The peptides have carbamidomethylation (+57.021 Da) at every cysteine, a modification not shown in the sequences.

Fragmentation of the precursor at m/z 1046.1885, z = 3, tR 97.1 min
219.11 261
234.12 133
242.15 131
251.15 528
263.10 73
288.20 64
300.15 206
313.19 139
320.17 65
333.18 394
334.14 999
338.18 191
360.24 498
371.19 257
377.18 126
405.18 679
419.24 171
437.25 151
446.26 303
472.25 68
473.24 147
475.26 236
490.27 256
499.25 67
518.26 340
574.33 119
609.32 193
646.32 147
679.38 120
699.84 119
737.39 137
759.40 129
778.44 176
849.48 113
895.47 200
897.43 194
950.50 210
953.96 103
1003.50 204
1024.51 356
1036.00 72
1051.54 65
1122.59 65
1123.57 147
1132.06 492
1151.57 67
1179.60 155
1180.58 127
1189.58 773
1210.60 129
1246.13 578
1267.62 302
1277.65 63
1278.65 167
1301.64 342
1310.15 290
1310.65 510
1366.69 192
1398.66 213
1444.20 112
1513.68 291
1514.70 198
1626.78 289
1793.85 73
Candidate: AFDALQIDGTVVIGEGERDEAPMLYIGEK
Chance of being right: 99%
Close rivals: n/a
Elemental formula: C138H218N34O47S; Calculated mass: 3135.5434 Da; Error: +0.1 ppm; Intensity explained: 59%; From protein: Fructose-1,6-bisphosphatase (glpX, Q1D3Z7); Protein positions: 43-71; Order taken from the database: A1-F2, G9-V11, G14-A21, P22-L24, G27-K29
What each peak is: 333.18 y3 +GEK | 446.26 y4 +I | 609.32 y5 +Y | 950.50 y8 +PML | 1793.85 y16 | 897.43 y16++ | 953.96 y17++ +I | 1003.50 y18++ +V | 1132.06 y21++ +GTV | 1189.58 y22++ +D | 1246.13 y23++ +I | 1310.15 y24++ +Q | 1366.69 y25++ +L | 219.11 b2 +AF | 334.14 b3 +D | 405.18 b4 +A | 518.26 b5 +L | 646.32 b6 +Q | 759.40 b7 +I | 1123.57 y21-NH3++ | 1180.58 y22-H2O++ | 1301.64 y24-NH3++ | 377.18 a4 | 490.27 a5 | 242.15 int LQ | 263.10 int FD | 300.15 int DAL | 313.19 int ALQ | 1310.65 y24++ isotope

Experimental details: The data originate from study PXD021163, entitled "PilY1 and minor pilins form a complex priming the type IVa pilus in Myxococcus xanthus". The analysed material came from Myxococcus xanthus DK 1622. The sample: strain: DK1622 derivative. Proteolysis was carried out with trypsin. Run on Q Exactive.